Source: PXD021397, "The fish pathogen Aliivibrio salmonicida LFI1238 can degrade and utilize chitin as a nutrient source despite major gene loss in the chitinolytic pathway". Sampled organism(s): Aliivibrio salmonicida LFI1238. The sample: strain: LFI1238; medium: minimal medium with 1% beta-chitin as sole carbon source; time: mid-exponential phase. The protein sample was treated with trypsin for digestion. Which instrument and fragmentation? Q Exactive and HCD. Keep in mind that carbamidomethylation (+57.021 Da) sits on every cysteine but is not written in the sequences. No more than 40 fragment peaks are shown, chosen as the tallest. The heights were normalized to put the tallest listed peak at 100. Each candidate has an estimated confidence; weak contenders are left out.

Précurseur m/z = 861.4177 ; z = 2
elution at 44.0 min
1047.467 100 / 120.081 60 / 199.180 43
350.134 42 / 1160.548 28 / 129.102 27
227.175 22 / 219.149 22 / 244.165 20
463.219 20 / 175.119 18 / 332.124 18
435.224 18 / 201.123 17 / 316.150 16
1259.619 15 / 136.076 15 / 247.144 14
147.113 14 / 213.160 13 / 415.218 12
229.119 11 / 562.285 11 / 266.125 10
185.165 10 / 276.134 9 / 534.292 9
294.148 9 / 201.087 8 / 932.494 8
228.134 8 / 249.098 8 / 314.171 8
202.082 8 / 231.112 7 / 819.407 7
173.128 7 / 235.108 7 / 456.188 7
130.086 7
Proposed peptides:
- FSDIVLPACTQWER, 0.90
Formula: C77H116N20O23S | Precursor error: -2.0 ppm | Explained intensity: 59% | Bonds covered: 6 of 13 | From protein: Trimethylamine-N-oxide reductase (torA, B6ES41) | Position in protein: 508-521 | Taxon: Aliivibrio salmonicida | Precursor neutral mass: 1720.821 Da | Order not fixed by the main ion series: F1-S2, P7-E13
Peak annotations:
immonium F	120.08
y1	175.12
internal IV-CO	185.17
internal DI-CO	201.12
internal IV	213.16
internal DI	229.12
b2	235.11
internal SDI	316.15
b3-H2O	332.12
b3	350.13
internal SDIV	415.22
a4	435.22
b4	463.22
a5	534.29
b5	562.29
y8	1047.47
y9	1160.55
y10	1259.62